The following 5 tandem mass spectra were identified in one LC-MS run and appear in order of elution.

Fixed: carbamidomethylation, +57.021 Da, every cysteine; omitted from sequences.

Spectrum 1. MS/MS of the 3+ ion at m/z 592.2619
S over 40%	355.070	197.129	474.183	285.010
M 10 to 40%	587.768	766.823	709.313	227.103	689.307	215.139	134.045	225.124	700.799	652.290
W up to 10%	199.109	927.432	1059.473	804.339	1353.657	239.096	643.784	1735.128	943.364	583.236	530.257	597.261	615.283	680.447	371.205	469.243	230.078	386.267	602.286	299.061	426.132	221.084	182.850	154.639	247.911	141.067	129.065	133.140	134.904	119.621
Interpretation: ELDNEDRVDSKPEGGD (confidence 99%)
Ion assignments: 134.045 is y1 | 199.109 is int. PE-CO | 215.139 is a2 | 225.124 is b2-H2O | 227.103 is int. PE | 230.078 is y3-H2O | 371.205 is int. DRV | 474.183 is y5 | 530.257 is y10²⁺ | 583.236 is b5-H2O | 587.768 is y11²⁺ | 602.286 is y6 | 643.784 is y12-NH3²⁺ | 652.290 is y12²⁺ | 689.307 is y7 | 700.799 is y13-NH3²⁺ | 709.313 is y13²⁺ | 766.823 is y14²⁺ | 804.339 is y8

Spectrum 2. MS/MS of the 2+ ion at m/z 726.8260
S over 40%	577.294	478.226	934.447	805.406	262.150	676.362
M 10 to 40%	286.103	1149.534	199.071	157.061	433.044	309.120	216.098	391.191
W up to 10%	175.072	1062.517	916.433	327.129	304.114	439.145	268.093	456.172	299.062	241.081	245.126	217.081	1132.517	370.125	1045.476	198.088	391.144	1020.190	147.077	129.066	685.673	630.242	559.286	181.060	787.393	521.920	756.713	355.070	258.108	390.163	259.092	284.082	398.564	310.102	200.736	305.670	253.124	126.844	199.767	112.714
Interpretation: SSESQEEVVSESR (confidence 99%)
Ion assignments: 147.077 is a2 | 157.061 is b2-H2O | 175.072 is b2 | 198.088 is int. SQ-H2O | 199.071 is int. SE-H2O | 216.098 is int. SQ | 217.081 is int. SE | 241.081 is int. EE-H2O | 245.126 is y2-NH3 | 258.108 is int. QE | 259.092 is int. EE | 262.150 is y2 | 286.103 is b3-H2O | 304.114 is b3 | 391.144 is b4 | 391.191 is y3 | 478.226 is y4 | 559.286 is y5-H2O | 577.294 is y5 | 630.242 is b6-H2O | 676.362 is y6 | 787.393 is y7-H2O | 805.406 is y7 | 916.433 is y8-H2O | 934.447 is y8 | 1045.476 is y9-NH3 | 1062.517 is y9 | 1132.517 is y10-NH3 | 1149.534 is y10

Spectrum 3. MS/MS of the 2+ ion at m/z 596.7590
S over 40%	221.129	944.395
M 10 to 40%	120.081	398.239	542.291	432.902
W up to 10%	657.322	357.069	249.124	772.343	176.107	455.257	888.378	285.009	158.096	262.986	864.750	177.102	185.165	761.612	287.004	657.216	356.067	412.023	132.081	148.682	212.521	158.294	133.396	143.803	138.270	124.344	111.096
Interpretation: TFGDDDSGPGPK (confidence 99%)
Ion assignments: 120.081 is immonium F | 221.129 is a2 | 249.124 is b2 | 398.239 is y4 | 455.257 is y5 | 542.291 is y6 | 657.322 is y7 | 772.343 is y8 | 944.395 is y10

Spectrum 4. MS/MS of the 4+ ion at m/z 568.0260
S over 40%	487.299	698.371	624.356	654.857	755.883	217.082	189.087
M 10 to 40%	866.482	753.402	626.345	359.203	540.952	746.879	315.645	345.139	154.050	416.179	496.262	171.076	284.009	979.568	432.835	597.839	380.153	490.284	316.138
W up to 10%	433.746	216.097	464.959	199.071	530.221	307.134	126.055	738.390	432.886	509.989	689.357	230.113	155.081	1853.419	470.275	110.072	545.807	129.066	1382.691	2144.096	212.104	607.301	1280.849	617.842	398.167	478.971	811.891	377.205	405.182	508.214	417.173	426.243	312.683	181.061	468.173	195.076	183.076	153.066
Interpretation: SEQANTQDSGGSQLLEHPSRK (confidence 99%)
Ion assignments: 110.072 is immonium H | 189.087 is a2 | 199.071 is b2-H2O | 212.104 is int. TQ-H2O | 216.097 is int. NT | 217.082 is b2 | 230.113 is int. TQ | 312.683 is y5²⁺ | 345.139 is b3 | 377.205 is y6²⁺ | 398.167 is b4-H2O | 416.179 is b4 | 433.746 is y7²⁺ | 470.275 is y4-NH3 | 487.299 is y4 | 490.284 is y8²⁺ | 530.221 is b5 | 545.807 is y9-NH3²⁺ | 597.839 is y10²⁺ | 624.356 is y5 | 626.345 is y11²⁺ | 654.857 is y12²⁺ | 698.371 is y13²⁺ | 746.879 is y14-H2O²⁺ | 753.402 is y6 | 755.883 is y14²⁺ | 866.482 is y7 | 979.568 is y8

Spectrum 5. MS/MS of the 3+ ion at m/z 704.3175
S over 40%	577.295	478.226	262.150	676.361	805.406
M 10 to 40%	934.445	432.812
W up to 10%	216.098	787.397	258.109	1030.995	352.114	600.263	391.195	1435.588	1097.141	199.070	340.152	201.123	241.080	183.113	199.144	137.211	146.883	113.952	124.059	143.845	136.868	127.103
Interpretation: LSSQENSSESQEEVVSESR (confidence 90%)
Ion assignments: 183.113 is b2-H2O | 199.144 is int. VV | 201.123 is b2 | 216.098 is int. SQ | 258.109 is int. QE | 262.150 is y2 | 391.195 is y3 | 478.226 is y4 | 577.295 is y5 | 676.361 is y6 | 787.397 is y7-H2O | 805.406 is y7 | 934.445 is y8 | 1435.588 is b13

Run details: Species of origin: Homo sapiens. Fragmentation was done with HCD.